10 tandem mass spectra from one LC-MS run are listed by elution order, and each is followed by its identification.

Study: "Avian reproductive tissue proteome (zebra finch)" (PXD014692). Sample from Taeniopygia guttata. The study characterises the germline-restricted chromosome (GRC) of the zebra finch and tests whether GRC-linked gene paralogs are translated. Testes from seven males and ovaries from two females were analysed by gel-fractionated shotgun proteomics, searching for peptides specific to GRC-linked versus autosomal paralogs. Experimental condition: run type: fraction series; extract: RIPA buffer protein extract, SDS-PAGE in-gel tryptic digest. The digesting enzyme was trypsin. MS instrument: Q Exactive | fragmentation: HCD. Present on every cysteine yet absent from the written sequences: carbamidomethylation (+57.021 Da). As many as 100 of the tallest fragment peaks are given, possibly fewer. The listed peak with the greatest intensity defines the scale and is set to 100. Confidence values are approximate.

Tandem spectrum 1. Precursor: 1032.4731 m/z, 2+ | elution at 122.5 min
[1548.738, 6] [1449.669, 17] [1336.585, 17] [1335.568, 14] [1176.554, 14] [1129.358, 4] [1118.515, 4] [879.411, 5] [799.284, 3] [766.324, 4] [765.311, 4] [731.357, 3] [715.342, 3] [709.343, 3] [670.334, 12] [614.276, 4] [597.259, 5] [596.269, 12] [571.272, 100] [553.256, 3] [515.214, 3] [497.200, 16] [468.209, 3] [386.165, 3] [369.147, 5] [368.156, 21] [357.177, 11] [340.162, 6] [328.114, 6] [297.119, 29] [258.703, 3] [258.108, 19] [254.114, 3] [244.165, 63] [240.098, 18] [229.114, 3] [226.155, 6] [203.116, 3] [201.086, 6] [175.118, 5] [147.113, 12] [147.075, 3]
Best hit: EQGAEVLCGGDLYVPDDPK isolated at M+2 0.99
Intensity explained: 76%; Backbone bonds with an ion: 9 of 18; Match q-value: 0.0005; Taxon: Taeniopygia guttata
Fragment annotation:
mz,ion
147.113,y1
201.086,internal AE
226.155,y2-H2O
240.098,b2-H2O
244.165,y2
258.108,b2
297.119,b3-H2O
328.114,internal PDD
357.177,internal GAEV
368.156,b4-H2O
386.165,b4
497.200,b5-H2O
515.214,b5
553.256,y5-H2O
571.272,y5
596.269,b6-H2O
597.259,b6-NH3
614.276,b6
670.334,y6
709.343,b7-H2O
1335.568,y12

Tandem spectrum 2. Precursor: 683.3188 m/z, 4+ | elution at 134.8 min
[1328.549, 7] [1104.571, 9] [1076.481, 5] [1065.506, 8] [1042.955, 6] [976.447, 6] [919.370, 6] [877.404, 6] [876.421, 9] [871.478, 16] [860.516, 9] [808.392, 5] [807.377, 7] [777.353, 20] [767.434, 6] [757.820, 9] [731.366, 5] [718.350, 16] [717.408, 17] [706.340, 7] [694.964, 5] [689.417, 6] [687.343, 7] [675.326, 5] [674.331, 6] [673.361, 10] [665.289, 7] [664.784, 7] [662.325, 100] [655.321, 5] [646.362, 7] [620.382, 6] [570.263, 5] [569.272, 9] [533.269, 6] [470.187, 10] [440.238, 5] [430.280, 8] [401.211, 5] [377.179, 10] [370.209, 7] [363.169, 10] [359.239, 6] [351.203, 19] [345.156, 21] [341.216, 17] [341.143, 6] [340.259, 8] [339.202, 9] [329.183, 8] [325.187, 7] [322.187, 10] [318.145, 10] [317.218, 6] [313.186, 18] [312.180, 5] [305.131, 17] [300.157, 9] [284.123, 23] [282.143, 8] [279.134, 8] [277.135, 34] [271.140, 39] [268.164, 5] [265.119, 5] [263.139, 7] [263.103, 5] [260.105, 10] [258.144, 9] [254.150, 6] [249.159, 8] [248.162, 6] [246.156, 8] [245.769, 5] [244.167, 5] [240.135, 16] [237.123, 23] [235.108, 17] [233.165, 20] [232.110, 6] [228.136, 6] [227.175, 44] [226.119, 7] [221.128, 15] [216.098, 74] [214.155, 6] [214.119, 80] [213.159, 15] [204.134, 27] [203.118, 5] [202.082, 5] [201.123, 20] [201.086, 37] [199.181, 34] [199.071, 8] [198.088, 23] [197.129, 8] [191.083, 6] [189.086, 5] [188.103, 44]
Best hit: GVNVYLPGEGEVWYNDETHEQHR isolated at M+2 0.90
Intensity explained: 11%; Backbone bonds with an ion: 11 of 22; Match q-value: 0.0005
Fragment annotation:
mz,ion
271.140,b3
312.180,y2
345.156,y5-NH3++
370.209,b4
440.238,y3
533.269,b5
569.272,y4
646.362,b6
664.784,y10++
665.289,y10++ iso1
694.964,y17+++
706.340,y5
757.820,y11++
807.377,y6
1328.549,y10

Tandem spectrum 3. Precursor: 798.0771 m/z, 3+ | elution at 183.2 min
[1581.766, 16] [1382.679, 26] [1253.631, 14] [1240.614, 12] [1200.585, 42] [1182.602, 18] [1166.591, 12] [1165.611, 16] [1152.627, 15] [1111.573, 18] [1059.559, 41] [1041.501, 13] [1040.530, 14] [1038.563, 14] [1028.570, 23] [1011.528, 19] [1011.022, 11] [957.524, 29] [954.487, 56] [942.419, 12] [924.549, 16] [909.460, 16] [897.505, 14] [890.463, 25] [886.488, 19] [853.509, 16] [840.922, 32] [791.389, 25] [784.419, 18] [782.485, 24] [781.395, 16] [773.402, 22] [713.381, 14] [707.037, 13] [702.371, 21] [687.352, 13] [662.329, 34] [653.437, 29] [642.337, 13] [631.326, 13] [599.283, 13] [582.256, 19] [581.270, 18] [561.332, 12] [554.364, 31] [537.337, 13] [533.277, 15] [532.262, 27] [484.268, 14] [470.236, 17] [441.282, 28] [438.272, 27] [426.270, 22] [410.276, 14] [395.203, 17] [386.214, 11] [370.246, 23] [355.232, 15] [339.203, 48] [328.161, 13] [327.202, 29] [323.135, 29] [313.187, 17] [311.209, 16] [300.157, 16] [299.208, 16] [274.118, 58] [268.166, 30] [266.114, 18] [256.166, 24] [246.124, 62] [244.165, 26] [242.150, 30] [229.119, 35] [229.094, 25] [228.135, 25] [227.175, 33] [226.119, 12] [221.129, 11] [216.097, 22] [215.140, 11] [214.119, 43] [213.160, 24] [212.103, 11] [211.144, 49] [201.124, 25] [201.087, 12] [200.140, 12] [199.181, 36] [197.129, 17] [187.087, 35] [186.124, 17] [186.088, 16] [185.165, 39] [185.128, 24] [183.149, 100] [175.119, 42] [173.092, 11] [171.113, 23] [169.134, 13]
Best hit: SWPLGAVVAQGCHAALAAVHGYR isolated at M+1 0.99
Intensity explained: 37%; Backbone bonds with an ion: 17 of 22; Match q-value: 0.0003; Taxon: Taeniopygia guttata
Fragment annotation:
mz,ion
175.119,y1
228.135,internal GAV
242.150,internal LGA
246.124,a2
256.166,internal AAL
268.166,internal PLG
274.118,b2
327.202,internal GAVV
339.203,internal PLGA
355.232,internal LAAV
395.203,y3
438.272,internal PLGAV
532.262,y4
537.337,internal PLGAVV
631.326,y5
702.371,y6
773.402,y7
791.389,y15++
840.922,y16++
886.488,y8
890.463,y17++
954.487,y19++
957.524,y9
1011.022,y20++
1011.528,y10-NH3
1028.570,y10
1059.559,y21++
1165.611,y11
1382.679,y13
1581.766,y15

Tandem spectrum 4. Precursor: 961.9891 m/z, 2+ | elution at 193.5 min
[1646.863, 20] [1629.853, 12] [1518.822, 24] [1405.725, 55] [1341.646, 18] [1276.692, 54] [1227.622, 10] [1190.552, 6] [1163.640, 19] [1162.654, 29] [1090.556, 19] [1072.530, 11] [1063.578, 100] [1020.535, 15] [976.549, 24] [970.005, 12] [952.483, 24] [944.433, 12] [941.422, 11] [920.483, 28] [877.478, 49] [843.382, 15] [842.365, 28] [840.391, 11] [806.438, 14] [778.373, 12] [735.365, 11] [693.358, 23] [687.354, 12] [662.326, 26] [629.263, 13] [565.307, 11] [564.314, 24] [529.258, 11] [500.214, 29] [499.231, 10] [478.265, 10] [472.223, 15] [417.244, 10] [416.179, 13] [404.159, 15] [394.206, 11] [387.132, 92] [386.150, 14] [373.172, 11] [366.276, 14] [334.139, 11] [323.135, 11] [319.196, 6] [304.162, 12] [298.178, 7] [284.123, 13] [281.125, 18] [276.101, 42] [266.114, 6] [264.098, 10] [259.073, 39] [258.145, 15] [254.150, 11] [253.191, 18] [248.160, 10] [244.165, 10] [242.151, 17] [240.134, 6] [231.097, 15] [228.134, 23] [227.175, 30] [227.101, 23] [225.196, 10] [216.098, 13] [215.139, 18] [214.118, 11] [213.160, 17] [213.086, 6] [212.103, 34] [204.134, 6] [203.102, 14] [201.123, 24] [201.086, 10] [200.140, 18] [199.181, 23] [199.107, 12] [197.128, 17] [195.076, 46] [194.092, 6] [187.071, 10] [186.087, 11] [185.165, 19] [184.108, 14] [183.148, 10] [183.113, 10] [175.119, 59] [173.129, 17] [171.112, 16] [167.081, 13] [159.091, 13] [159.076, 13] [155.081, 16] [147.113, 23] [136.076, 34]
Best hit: QM(+15.99)QLENVSVALEFLER isolated at M+1 0.99
Intensity explained: 49%; Backbone bonds with an ion: 14 of 15; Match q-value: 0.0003
Fragment annotation:
mz,ion
171.112,internal VA
175.119,y1
212.103,b2-CH4SO
214.118,internal NV
240.134,internal SVA-H2O
242.151,internal QL
258.145,internal SVA
259.073,b2-NH3
276.101,b2
304.162,y2
386.150,b3-H2O
387.132,b3-NH3
404.159,b3
417.244,y3
499.231,b4-H2O
500.214,b4-NH3
564.314,y4
629.263,b5-NH3
693.358,y5
806.438,y6
842.365,b7-NH3
877.478,y7
952.483,prec-H2O++
976.549,y8
1063.578,y9
1162.654,y10
1276.692,y11
1341.646,b12-NH3
1405.725,y12
1518.822,y13
1629.853,y14-NH3
1646.863,y14

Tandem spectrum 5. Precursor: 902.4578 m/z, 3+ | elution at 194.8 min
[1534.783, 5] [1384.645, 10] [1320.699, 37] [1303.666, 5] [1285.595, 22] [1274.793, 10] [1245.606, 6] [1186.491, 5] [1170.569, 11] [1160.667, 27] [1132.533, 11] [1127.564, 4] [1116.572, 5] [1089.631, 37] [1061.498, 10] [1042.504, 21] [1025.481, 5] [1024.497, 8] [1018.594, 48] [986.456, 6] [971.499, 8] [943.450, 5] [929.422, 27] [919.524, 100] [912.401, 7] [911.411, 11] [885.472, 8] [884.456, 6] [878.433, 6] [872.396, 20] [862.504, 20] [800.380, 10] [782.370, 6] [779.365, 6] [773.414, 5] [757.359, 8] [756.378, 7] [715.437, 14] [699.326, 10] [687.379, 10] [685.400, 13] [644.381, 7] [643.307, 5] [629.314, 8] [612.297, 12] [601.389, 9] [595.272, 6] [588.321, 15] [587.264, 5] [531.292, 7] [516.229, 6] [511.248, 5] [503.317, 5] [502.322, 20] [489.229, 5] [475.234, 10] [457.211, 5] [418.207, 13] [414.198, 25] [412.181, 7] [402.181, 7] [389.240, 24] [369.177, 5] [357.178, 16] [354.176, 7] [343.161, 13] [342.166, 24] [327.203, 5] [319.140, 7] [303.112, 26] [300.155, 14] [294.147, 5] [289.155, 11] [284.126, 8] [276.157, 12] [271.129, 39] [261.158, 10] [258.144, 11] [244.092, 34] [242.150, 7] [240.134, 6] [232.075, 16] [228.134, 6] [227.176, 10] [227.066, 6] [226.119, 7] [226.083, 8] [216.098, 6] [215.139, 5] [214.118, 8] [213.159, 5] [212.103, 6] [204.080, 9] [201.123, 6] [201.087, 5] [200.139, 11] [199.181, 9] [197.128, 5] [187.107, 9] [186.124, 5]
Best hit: AVENPTSTEIQDVCAAVGFNVLLEK isolated at M+1 0.99
Intensity explained: 67%; Backbone bonds with an ion: 21 of 24; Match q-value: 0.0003
Fragment annotation:
mz,ion
186.124,internal NV-CO
199.181,internal LL-CO
204.080,internal CA-CO
212.103,internal NP
213.159,internal VL
214.118,internal NV
216.098,internal EN-CO
226.083,internal EN-H2O
227.176,internal LL
228.134,internal AVG
232.075,internal CA
242.150,internal IQ
244.092,internal EN
258.144,y2-H2O
276.157,y2
300.155,b3
303.112,internal CAA
319.140,internal GFN
327.203,internal NVL
343.161,internal VEN
357.178,internal IQD
389.240,y3
402.181,internal VCAA
414.198,b4
418.207,internal VGFN
502.322,y4
511.248,b5
516.229,internal PTSTE
595.272,b6-NH3
601.389,y5
612.297,b6
629.314,internal PTSTEI
699.326,b7
715.437,y6
782.370,b8-H2O
800.380,b8
862.504,y7
911.411,b9-H2O
912.401,b9-NH3
919.524,y8
929.422,b9
1018.594,y9
1024.497,b10-H2O
1025.481,b10-NH3
1042.504,b10
1089.631,y10
1160.667,y11
1170.569,b11
1285.595,b12
1303.666,y12-NH3
1320.699,y12
1384.645,b13
1534.783,y14

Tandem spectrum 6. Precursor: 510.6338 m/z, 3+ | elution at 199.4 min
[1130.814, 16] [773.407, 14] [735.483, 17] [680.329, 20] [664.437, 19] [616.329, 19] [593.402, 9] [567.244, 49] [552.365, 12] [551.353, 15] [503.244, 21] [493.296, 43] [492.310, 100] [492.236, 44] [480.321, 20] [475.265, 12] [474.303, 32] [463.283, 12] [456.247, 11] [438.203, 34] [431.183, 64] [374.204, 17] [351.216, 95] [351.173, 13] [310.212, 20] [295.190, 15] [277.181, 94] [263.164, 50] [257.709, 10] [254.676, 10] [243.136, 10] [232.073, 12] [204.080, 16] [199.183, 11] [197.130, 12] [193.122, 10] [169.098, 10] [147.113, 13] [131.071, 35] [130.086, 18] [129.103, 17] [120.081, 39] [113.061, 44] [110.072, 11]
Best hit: APVLVALALIESGM(+15.99)K isolated at M+2 0.99
Intensity explained: 26%; Backbone bonds with an ion: 10 of 14; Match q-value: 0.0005; Taxon: Taeniopygia guttata
Fragment annotation:
mz,ion
129.103,y1-H2O
130.086,y1-NH3
147.113,y1
169.098,b2
351.173,y3
374.204,y4-CH4SO
438.203,y4
480.321,b5
503.244,y5-CH4SO
551.353,b6
567.244,y5
616.329,y6-CH4SO
664.437,b7
680.329,y6
735.483,b8

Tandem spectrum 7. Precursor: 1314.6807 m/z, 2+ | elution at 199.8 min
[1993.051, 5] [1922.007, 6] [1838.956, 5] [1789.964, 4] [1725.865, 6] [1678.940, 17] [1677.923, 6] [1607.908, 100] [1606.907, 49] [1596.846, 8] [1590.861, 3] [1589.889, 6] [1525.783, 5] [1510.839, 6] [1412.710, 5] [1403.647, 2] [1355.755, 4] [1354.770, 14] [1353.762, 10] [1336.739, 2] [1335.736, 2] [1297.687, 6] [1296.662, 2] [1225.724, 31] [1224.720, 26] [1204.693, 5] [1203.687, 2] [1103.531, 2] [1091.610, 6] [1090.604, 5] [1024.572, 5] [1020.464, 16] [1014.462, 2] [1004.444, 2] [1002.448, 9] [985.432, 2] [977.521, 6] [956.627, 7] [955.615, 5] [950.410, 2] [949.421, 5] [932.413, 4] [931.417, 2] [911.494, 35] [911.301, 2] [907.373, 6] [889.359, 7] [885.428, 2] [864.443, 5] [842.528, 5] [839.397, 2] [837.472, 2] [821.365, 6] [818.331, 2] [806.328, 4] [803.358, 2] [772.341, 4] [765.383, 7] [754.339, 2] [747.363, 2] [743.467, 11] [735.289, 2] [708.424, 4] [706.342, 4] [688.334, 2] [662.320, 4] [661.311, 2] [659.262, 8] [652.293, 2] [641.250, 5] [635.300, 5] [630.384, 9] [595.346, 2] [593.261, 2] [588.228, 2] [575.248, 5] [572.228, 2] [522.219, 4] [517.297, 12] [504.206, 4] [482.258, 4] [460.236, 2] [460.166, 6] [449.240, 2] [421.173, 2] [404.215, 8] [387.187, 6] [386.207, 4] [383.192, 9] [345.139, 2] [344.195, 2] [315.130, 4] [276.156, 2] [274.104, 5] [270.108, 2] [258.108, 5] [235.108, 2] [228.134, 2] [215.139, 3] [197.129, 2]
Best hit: ITFSGEADQAPGVEPGDIVLLLQEK isolated at M+2 0.95
Intensity explained: 63%; Backbone bonds with an ion: 16 of 24; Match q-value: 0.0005; Taxon: Taeniopygia guttata
Fragment annotation:
mz,ion
197.129,b2-H2O
215.139,b2
258.108,internal GEA
270.108,internal PGD
274.104,internal SGE
276.156,y2
315.130,internal ADQ
344.195,b3-H2O
345.139,internal SGEA
383.192,internal PGVE
386.207,y3-H2O
387.187,y3-NH3
404.215,y3
421.173,internal FSGE
449.240,b4
482.258,internal PGDIV
517.297,y4
595.346,internal PGDIVL
630.384,y5
635.300,b6
688.334,b7-H2O
706.342,b7
743.467,y6
803.358,b8-H2O
821.365,b8
842.528,y7
931.417,b9-H2O
932.413,b9-NH3
949.421,b9
955.615,y8
1002.448,b10-H2O
1020.464,b10
1224.720,y11
1225.724,y11 iso1
1335.736,y12-H2O
1336.739,y12-NH3
1353.762,y12
1354.770,y12 iso1
1589.889,y15-NH3
1606.907,y15
1607.908,y15 iso1
1677.923,y16
1678.940,y16 iso1

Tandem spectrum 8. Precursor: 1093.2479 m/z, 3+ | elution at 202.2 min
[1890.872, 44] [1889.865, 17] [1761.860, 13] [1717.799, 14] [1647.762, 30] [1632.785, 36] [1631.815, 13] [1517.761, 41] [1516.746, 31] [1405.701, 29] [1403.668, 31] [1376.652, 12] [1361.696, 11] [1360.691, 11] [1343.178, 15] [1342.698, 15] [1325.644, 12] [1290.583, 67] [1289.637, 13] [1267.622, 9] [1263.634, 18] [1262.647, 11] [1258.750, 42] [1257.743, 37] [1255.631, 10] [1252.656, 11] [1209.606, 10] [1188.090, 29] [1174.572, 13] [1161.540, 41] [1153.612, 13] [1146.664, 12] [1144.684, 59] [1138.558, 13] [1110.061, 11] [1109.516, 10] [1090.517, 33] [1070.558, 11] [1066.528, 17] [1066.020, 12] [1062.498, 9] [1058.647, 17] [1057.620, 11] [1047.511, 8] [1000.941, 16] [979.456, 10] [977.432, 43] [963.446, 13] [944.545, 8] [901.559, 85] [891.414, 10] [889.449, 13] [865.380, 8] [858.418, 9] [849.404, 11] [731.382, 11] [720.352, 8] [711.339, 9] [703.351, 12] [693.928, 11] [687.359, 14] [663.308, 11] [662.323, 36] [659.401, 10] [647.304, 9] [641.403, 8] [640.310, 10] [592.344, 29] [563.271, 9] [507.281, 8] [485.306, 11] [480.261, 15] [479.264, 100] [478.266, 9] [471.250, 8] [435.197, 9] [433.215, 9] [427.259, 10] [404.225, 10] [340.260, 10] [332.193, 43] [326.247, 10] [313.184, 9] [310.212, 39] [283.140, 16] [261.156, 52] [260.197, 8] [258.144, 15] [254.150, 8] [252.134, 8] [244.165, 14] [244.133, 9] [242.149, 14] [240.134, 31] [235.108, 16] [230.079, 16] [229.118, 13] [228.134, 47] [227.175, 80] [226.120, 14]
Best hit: RFEETGQELAELLDEEKLSGVPVLIFANK isolated at M+3 0.99
Intensity explained: 49%; Backbone bonds with an ion: 18 of 28; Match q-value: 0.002; Taxon: Taeniopygia guttata
Fragment annotation:
mz,ion
240.134,y4++
244.133,y2-NH3
254.150,internal GVP
258.144,internal LSG
261.156,y2
310.212,internal PVL
332.193,y3
433.215,b3
479.264,y4
592.344,y5
641.403,internal PVLIFA
663.308,b5
901.559,y8
977.432,b8
1057.620,y10
1066.020,b18++
1066.528,b18++ iso1
1090.517,b9
1144.684,y11
1161.540,b10
1257.743,y12
1258.750,y12 iso1
1290.583,b11
1403.668,b12
1516.746,b13
1517.761,b13 iso1
1631.815,b14
1889.865,b16
1890.872,b16 iso1

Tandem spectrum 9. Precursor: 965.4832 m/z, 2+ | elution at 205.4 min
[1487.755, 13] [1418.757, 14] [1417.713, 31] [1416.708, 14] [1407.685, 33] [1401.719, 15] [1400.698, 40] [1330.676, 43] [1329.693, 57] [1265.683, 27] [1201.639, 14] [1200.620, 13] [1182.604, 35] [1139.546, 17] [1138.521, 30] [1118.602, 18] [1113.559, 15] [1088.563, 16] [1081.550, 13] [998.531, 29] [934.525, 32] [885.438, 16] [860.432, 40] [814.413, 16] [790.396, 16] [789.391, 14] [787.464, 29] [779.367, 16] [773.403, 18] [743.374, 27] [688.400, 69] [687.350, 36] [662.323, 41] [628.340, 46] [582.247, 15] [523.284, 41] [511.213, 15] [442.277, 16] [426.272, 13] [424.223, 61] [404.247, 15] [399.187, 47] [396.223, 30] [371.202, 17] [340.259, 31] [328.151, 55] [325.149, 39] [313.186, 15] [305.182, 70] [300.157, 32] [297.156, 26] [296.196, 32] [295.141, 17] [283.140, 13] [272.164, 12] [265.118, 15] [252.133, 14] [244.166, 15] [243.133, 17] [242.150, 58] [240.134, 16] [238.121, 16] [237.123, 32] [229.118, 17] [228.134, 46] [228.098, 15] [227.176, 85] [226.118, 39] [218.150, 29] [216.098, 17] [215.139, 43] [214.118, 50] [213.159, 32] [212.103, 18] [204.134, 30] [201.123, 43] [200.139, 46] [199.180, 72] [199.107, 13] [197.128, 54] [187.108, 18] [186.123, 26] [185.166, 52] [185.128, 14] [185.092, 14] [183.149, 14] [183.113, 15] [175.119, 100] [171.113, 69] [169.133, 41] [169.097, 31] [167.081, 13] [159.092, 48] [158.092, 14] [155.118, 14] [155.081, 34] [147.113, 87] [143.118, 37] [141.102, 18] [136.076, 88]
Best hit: TDGPASAFTM(+15.99)FVGNLVSAK isolated at M+1 0.99
Intensity explained: 21%; Backbone bonds with an ion: 12 of 18; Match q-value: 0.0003; Taxon: Taeniopygia guttata
Fragment annotation:
mz,ion
147.113,y1
200.139,y2-H2O
201.123,y2-NH3
218.150,y2
305.182,y3
404.247,y4
511.213,b6-H2O
582.247,b7-H2O
688.400,y7
787.464,y8
934.525,y9
1081.550,y10
1182.604,y11
1265.683,y12-CH4SO
1329.693,y12
1400.698,y13
1487.755,y14

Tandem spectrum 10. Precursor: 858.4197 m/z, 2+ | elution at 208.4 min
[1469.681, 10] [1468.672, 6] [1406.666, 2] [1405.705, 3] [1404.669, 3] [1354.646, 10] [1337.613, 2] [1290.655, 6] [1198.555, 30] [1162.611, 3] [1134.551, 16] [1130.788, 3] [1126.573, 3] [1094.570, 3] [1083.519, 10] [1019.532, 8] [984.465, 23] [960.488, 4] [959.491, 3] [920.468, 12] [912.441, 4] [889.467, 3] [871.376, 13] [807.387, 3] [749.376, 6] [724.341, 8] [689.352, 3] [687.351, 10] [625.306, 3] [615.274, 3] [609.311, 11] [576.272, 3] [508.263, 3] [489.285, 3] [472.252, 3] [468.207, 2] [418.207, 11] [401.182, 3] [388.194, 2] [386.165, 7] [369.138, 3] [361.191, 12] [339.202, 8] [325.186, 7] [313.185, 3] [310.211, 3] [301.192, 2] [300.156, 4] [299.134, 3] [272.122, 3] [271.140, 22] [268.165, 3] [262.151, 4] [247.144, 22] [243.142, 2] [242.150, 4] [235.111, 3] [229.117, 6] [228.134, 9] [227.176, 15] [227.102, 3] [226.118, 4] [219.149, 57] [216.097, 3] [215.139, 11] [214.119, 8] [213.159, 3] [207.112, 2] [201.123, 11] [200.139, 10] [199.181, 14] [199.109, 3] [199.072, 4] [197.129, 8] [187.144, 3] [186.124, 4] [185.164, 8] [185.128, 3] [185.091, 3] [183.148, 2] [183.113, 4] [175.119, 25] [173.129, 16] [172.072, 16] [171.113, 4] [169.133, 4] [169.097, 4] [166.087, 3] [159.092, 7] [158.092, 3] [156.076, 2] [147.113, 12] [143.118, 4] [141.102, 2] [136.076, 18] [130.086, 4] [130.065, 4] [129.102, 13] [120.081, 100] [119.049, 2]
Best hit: FVNGVDVLM(+15.99)DTFWR isolated at M+1 0.99
Intensity explained: 57%; Backbone bonds with an ion: 12 of 13; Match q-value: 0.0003; Taxon: Taeniopygia guttata
Fragment annotation:
mz,ion
120.081,imm. F
158.092,y1-NH3
159.092,imm. W
172.072,internal NG
175.119,y1
185.164,internal VL-CO
186.124,internal VN-CO
213.159,internal VL
214.119,internal VN
219.149,a2
247.144,b2
271.140,internal VNG
272.122,internal GVD
361.191,b3
386.165,internal NGVD
401.182,b4-NH3
418.207,b4
508.263,y3
609.311,y4
615.274,b6-NH3
724.341,y5
871.376,y6
984.465,y7
1019.532,y8-CH4SO
1083.519,y8
1134.551,y9-CH4SO
1198.555,y9
1337.613,b12-NH3
1354.646,b12
1468.672,y12
1469.681,y12 iso1